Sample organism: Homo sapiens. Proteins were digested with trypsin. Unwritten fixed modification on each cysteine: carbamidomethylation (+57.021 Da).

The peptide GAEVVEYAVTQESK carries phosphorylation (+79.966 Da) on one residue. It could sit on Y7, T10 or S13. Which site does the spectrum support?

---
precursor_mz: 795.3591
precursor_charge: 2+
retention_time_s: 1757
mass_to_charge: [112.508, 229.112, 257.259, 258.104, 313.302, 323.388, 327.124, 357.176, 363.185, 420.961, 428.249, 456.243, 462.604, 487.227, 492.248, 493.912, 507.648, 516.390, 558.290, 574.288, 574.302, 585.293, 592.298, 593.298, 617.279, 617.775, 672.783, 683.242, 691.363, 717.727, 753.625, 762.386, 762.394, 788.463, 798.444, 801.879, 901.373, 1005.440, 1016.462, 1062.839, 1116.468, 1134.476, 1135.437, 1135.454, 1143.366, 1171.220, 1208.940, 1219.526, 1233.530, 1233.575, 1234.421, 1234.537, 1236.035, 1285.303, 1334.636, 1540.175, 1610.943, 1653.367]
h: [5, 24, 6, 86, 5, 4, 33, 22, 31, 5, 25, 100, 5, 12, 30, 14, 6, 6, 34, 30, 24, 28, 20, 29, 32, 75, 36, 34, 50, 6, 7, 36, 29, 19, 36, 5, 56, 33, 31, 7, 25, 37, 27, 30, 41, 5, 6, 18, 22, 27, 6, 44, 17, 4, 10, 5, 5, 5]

The modification lies on Y7, hence GAEVVEY[Phospho]AVTQESK. Evidence: y5 at 592.298, y6 at 691.363 and y7 at 762.394. Fits Y7. Does not fit T10. The evidence from y3 at 363.185, y6 at 691.363 and y7 at 762.394 fits Y7 and not S13.

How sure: firm
Fragment assignments: y3 (363.185); y5 (592.298); y6 (691.363); y7 (762.394); y8 (1005.440); y9 (1134.476); y10 (1233.530); y10++ (617.279); b3 (258.104); b4 (357.176); b5 (456.243); b6 (585.293); y5-H2O (574.288); y9-H2O (1116.468); a5 (428.249)